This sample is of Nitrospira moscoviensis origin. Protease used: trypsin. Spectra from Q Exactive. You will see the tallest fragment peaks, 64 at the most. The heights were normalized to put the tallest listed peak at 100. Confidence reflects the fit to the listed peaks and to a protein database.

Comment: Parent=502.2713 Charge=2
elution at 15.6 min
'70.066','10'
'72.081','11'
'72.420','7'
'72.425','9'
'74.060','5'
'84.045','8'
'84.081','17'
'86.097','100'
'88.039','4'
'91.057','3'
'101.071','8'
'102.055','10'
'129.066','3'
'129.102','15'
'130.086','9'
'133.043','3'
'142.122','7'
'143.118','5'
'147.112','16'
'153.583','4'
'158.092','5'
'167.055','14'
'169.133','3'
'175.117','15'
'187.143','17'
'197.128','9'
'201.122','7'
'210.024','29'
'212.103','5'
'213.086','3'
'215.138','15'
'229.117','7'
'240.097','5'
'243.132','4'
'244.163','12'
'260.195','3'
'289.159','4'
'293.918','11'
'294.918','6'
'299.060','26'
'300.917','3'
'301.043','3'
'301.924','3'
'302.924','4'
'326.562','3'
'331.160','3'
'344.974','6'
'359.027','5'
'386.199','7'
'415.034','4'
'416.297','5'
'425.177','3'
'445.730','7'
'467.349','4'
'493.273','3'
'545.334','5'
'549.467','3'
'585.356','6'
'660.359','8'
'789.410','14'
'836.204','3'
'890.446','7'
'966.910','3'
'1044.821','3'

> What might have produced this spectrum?
1. LTEDELRK (confidence 99%)

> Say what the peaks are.
m/z 74.060: Imm-T
m/z 84.045: Imm-E-H2O
m/z 84.081: Imm-K-NH3
m/z 86.097: Imm-L/I
m/z 88.039: Imm-D
m/z 102.055: Imm-E
m/z 129.102: y1-H2O+
m/z 130.086: y1-NH3+
m/z 147.112: y1+
m/z 187.143: a2+
m/z 197.128: b2-H2O+
m/z 215.138: b2+
m/z 386.199: y6-H2O++
m/z 416.297: y3+
m/z 445.730: y7++
m/z 493.273: precursor-H2O++
m/z 545.334: y4+
m/z 660.359: y5+
m/z 789.410: y6+
m/z 890.446: y7+

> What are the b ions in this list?
b2.

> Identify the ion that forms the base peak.
m/z 86.097 = Imm-L/I; the immonium ion of leucine or isoleucine.